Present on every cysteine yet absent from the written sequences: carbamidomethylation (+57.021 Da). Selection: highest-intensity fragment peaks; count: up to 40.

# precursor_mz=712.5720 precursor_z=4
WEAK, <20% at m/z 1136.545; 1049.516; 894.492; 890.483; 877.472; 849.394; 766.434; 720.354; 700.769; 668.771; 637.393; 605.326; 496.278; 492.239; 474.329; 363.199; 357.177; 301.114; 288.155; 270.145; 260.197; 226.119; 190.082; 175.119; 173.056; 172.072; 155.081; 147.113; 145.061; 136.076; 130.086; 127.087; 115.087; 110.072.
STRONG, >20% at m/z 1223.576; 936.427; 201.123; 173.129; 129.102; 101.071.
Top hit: DGQPCM[+15.9949]DHDRQTGEGVGPQEYTLLK
Confidence in the match: 90%
Mods: oxidation on M6 | Error: -0.4 ppm | Share of listed intensity explained: 31% | Protein match: Leucine--tRNA ligase, cytoplasmic (LARS1, Q9P2J5) | Location: 244-268 | Species: Homo sapiens | Observed mass: 2846.259 Da | Stretches of unproven order: D1-G2, P4-G17, T22-L23
What each peak is:
imm. Q	101.071
imm. H	110.072
y1-H2O	129.102
y1-NH3	130.086
imm. Y	136.076
a2	145.061
y1	147.113
b2	173.056
y2	260.197
b3	301.114
y4	474.329
y8^2+	496.278
y5	637.393
y6	766.434
y7-NH3	877.472
y7	894.492
y20-H2O^2+	1136.545

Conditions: The origin of the sample is Homo sapiens. Enzyme used for proteolysis: trypsin. The data were collected using HCD fragmentation.